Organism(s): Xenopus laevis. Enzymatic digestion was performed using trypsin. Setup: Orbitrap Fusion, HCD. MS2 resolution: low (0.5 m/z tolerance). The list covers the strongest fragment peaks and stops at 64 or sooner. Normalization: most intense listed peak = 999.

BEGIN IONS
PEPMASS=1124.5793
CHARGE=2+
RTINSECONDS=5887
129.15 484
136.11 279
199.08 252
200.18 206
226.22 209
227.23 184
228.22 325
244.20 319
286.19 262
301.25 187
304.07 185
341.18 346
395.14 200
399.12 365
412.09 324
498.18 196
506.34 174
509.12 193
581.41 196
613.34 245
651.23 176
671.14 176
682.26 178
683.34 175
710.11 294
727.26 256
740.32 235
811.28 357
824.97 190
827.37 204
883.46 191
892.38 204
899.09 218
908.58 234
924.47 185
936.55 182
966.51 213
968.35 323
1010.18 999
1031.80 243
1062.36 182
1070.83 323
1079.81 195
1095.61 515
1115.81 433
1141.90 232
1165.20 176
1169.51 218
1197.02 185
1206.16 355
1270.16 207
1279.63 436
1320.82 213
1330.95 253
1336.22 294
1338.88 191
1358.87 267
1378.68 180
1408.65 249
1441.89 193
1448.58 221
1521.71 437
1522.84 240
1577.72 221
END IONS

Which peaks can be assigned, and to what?
1010.18 [y18²⁺]; 1095.61 [y9]; 129.15 [y1-H2O]; 1521.71 [y13]; 1279.63 [y11]; 1115.81 [precursor-H2O²⁺]; 811.28 [y14²⁺]; 727.26 [b7]; 1408.65 [y12]; 1522.84 [y13 13C]; 899.09 [b16²⁺]; 966.51 [y8]; 581.41 [y5]; 498.18 [b5-NH3]

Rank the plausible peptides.
KTPMGIVLEALEQQEESFAK
Certainty: near certain
Competing matches: -

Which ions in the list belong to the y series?
y5, y8, y9, y11, y12, y13, y14 and y18.